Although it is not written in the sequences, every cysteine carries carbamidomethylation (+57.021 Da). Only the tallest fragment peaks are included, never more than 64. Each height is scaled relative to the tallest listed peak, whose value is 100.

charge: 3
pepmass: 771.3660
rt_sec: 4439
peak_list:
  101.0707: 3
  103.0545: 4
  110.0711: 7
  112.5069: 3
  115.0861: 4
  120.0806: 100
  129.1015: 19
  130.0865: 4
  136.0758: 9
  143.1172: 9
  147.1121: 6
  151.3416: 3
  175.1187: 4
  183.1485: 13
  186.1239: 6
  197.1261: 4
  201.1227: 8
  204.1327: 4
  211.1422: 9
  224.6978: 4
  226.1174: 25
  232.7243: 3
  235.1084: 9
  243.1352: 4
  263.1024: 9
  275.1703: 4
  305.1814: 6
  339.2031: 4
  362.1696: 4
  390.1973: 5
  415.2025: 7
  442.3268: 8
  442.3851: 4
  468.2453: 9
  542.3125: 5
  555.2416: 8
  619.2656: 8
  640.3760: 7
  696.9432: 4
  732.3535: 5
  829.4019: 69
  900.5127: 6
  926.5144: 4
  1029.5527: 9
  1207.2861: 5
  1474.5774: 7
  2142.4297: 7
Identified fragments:
immonium F: 120.0806
y8: 829.4019
y1-H2O: 129.1015
IP-CO internal: 183.1485
DF internal: 263.1024
DF-CO internal: 235.1084
IP internal: 211.1422
y6: 619.2656
PLNDD internal: 555.2416
y8++: 415.2025
y1: 147.1121
y2-H2O: 186.1239
y7: 732.3535
y4: 390.1973
y1-NH3: 130.0865
FVD internal: 362.1696
y2: 204.1327
y3: 275.1703
Peptide call: FNNNSEVFVDFGIPLNDDAGK
Probability: 90%
Modifications: none
Formula: C103H150N26O35
Monoisotopic mass: 2311.0757 Da
Explained intensity: 61%
Bonds covered: 7 of 20
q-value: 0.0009
Order not fixed by the main ion series: F1-I13, N16-D17

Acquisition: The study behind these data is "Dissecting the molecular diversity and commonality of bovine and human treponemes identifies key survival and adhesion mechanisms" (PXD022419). The sample: material: cell pellet. Proteolytic enzyme: trypsin. Note that the instrument was Q Exactive.